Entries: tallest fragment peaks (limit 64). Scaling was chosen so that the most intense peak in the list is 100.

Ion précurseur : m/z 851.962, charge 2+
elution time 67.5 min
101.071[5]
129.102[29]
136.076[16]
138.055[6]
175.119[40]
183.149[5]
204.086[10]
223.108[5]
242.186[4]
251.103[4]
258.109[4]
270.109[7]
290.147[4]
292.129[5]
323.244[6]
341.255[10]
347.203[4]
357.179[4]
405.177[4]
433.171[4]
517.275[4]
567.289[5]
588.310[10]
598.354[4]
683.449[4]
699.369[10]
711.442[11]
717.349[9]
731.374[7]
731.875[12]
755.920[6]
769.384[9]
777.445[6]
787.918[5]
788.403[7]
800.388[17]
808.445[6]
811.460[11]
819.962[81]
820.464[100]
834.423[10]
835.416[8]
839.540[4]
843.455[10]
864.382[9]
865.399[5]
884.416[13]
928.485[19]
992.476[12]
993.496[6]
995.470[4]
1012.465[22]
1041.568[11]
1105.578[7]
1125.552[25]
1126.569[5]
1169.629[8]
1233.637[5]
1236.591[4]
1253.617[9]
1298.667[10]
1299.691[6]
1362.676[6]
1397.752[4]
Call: KLVEQLKM(+15.99)EANIDR
Confidence: 99%
Competing matches: none in contention
Elemental formula: C72H127N21O24S; Explained intensity: 61%; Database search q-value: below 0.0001; Protein: Guanine nucleotide-binding protein G(I)/G(S)/G(O) subunit gamma-2 (Gng2, P63213); Location: 14-27; Organism: Mus musculus
Ions assigned: 101.071 (Imm-Q), 175.119 (y1+), 242.186 (b2+), 290.147 (y2+), 323.244 (b3-H2O+), 341.255 (b3+), 357.179 (int VEQ), 517.275 (y4+), 588.310 (y5+), 598.354 (b5+), 683.449 (a6+), 711.442 (b6+), 717.349 (y6+), 731.374 (y12++), 731.875 (y12++ M+1), 755.920 (y13-CH4SO++), 787.918 (y13++), 800.388 (y7-CH4SO+), 819.962 (parent-CH4SO++), 820.464 (parent-CH4SO++ M+1), 839.540 (b7+), 843.455 (parent-NH3++), 864.382 (y7+), 928.485 (y8-CH4SO+), 992.476 (y8+), 1041.568 (y9-CH4SO+), 1105.578 (y9+), 1169.629 (b10-NH3+), 1233.637 (y10+), 1298.667 (y11-CH4SO+), 1362.676 (y11+)
Probable second peptide in the scan: EASYQLQDTTGYTAR [z=2] - 347.203 (y3+), 567.289 (y5+), 769.384 (y7+), 884.416 (y8+), 1012.465 (y9+), 1125.552 (y10+), 1253.617 (y11+)

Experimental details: The sample was prepared from Mus musculus. Sample conditions: genotype: wild type; material: forebrain; extract: integral membrane fraction (carbonate-extracted); time: adult. The sample was digested using trypsin.